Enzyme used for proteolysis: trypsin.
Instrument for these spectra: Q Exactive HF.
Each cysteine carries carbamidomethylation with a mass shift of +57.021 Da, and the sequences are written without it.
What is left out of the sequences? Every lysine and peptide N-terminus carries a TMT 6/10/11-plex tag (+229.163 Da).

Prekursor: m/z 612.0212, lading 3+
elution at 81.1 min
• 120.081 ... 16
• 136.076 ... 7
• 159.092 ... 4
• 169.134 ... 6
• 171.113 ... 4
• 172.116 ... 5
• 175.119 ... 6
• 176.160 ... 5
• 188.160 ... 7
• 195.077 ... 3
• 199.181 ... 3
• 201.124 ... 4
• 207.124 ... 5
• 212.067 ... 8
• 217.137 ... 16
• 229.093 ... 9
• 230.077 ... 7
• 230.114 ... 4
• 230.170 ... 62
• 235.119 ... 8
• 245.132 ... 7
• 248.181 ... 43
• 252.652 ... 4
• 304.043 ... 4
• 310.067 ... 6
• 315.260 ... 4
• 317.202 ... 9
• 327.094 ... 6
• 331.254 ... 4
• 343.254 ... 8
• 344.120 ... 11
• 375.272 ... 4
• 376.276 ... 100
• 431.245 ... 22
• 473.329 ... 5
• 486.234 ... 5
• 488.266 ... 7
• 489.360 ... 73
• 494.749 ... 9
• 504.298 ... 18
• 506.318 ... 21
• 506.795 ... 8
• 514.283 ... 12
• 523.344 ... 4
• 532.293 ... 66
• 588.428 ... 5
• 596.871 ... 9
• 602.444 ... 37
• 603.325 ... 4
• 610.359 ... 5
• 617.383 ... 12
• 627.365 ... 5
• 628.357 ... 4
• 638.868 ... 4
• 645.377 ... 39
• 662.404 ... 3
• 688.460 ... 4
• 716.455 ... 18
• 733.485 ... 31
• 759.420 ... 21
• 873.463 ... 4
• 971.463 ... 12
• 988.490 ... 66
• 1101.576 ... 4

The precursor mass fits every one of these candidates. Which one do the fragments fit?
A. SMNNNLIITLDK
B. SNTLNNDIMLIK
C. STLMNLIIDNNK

Choice B, SNTLNNDIMLIK.

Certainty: 0.99
Fragment ions:
376.276	y1
489.360	y2
602.444	y3
733.485	y4
317.202	b1
431.245	b2
532.293	b3
645.377	b4
759.420	b5
873.463	b6
988.490	b7
1101.576	b8
716.455	y4-NH3
514.283	b3-H2O
627.365	b4-H2O
628.357	b4-NH3
971.463	b7-NH3
504.298	a3
617.383	a4
217.137	internal IM-CO
229.093	internal NN
230.077	internal ND
245.132	internal IM
344.120	internal NND
230.170	tag ion